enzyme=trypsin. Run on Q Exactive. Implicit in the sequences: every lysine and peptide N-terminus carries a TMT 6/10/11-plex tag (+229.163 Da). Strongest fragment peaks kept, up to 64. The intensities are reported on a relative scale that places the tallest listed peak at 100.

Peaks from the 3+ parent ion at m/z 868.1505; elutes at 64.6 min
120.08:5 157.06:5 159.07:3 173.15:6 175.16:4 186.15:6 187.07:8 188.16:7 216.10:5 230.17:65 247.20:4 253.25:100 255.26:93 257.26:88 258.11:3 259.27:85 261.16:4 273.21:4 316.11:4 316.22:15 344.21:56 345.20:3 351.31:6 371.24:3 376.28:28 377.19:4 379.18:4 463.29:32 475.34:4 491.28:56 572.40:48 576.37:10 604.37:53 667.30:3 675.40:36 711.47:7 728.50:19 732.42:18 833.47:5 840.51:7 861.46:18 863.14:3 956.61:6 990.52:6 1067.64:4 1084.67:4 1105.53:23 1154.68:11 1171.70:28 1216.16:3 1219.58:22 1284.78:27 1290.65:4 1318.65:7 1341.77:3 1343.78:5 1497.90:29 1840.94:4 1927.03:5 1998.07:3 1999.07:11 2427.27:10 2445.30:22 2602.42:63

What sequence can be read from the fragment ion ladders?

Precursor: m/z 868.1505; charge: 3+; neutral mass: 2601.430 Da.

The y ladder begins at 19.018 (water plus a proton) and is read from the C-terminus:
y1 376.28: +357.26 = K(+229.16)
y2 475.34: +99.06 = V
y3 572.40: +97.06 = P
y4 728.50: +156.10 = R
y6 956.61: +228.11 = a gap consistent with D + L/I, or E + V, or M + P
y7 1084.67: +128.06 = Q
y8 1171.70: +87.03 = S
y9 1284.78: +113.08 = L/I
y11 1497.90: +213.12 = a gap consistent with G + R, or N + V
y? 1999.07: +501.17 = an open gap
End of the y ladder to MH+: 603.37 = an open gap

b series, N-terminal end first, starting from the mass of a proton (1.007):
b1 344.21: +343.20 = N with the terminal +229.16
b2 491.28: +147.07 = F
b3 604.37: +113.09 = L/I
b4 675.40: +71.03 = A
b5 732.42: +57.02 = G
b6 861.46: +129.04 = E
b7 990.52: +129.06 = E
b8 1105.53: +115.01 = D
b9 1219.58: +114.05 = N
b10 1318.65: +99.07 = V

That gives NFLAGEEDNVLSQ[228.11]RPVK; these steps do not settle the rest. Any L could be I.

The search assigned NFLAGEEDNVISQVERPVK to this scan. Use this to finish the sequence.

Gap 228.11 -> VE (228.111)
Its calculated mass is 2601.417 Da, and the precursor gives 2601.430.

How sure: 0.99
Fragment annotation:
- 230.17: whole tag
- 2602.42: precursor
- 491.28: b2
- 344.21: b1
- 604.37: b3
- 572.40: y3
- 675.40: b4
- 463.29: a2
- 1497.90: y11
- 376.28: y1
- 1171.70: y8
- 1284.78: y9
- 1105.53: b8
- 1219.58: b9
- 728.50: y4
- 732.42: b5
- 861.46: b6
- 316.22: a1
- 1999.07: y16
- 1154.68: y8-NH3
- 576.37: a3
- 187.07: int(GE)
- 1318.65: b10
- 711.47: y4-NH3
- 840.51: y5-NH3
- 990.52: b7
- 956.61: y6
- 216.10: int(SQ)
- 833.47: a6
- 120.08: immonium F
- 1290.65: a10
- 475.34: y2
- 1084.67: y7
- 316.11: int(GEE)
- 261.16: int(FL)
- 1067.64: y7-NH3
- 258.11: int(AGE)